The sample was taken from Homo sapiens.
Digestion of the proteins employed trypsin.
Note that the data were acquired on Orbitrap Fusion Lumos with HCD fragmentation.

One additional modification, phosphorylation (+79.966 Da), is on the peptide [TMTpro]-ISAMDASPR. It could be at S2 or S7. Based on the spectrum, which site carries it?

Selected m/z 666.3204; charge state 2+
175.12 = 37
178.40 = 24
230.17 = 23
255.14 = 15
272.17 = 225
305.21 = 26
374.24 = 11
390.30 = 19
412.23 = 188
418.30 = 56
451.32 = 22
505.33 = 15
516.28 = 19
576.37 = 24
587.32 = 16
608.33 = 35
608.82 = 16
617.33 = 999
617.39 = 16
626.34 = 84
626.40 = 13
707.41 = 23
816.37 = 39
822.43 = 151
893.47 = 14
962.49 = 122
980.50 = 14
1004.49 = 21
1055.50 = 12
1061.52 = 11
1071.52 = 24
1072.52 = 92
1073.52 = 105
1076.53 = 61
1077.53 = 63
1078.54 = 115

Ion(s) b3 at 576.37, b4 at 707.41 and b5 at 822.43: match for S7, no match for S2. S7 is the site: [TMTpro]-ISAMDAS[Phospho]PR.

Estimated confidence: firm, 99%
Annotated peaks:
175.12: y1
255.14: y2-NH3
272.17: y2
305.21: cleaved tag
390.30: a1
412.23: y4-H3PO4
418.30: b1
505.33: b2
576.37: b3
617.33: precursor-H3PO4++
707.41: b4
816.37: y8-H3PO4
822.43: b5
893.47: b6
962.49: b7-H3PO4